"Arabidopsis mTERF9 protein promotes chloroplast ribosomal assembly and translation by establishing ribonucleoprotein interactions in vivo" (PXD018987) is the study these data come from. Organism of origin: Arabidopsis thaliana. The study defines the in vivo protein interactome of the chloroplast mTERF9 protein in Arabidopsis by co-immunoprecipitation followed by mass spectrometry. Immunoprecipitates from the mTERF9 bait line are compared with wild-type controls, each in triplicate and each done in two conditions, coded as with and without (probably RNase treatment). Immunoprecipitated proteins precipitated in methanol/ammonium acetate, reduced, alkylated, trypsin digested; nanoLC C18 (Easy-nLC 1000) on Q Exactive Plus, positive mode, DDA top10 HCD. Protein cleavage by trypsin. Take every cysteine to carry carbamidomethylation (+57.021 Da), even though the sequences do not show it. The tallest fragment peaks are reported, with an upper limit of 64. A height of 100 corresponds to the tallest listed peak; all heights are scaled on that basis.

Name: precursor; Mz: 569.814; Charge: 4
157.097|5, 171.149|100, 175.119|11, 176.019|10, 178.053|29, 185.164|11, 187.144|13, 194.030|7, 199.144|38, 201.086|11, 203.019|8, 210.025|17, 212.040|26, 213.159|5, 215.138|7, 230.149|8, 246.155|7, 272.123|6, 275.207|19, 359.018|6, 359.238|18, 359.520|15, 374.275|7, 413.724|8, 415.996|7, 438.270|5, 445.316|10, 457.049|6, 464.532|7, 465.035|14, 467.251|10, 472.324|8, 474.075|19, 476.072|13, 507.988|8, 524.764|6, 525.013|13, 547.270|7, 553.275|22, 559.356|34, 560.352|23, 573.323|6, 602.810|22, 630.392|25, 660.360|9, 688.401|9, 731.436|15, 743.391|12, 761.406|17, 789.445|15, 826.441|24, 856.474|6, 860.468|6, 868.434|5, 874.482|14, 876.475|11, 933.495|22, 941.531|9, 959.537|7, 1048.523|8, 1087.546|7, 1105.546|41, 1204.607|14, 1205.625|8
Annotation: 171.149 = a2, 1105.546 = y11, 199.144 = b2, 933.495 = y9, 553.275 = y11 2+, 602.810 = y12 2+, 275.207 = y2, 789.445 = y7, 1204.607 = y12, 187.144 = internal LT-CO, 185.164 = internal VL-CO, 876.475 = y8, 467.251 = y9 2+, 445.316 = y4, 688.401 = y6, 941.531 = b9-H2O, 230.149 = internal TK, 1048.523 = y10, 959.537 = b9, 215.138 = internal LT, 374.275 = y3, 272.123 = internal VGD, 524.764 = y10 2+, 868.434 = y17 2+, 213.159 = internal VL, 157.097 = internal VG
First choice: VVLTKETSTIVGDGSTQDAVKK
Estimated confidence: confident, 99%
Elemental formula: C97H170N26O36
Backbone bonds with an ion: 13 of 21
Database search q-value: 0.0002
Measured neutral mass: 2275.227 Da
Stretches of unproven order: L3-K5, E6-T9, Q17-D18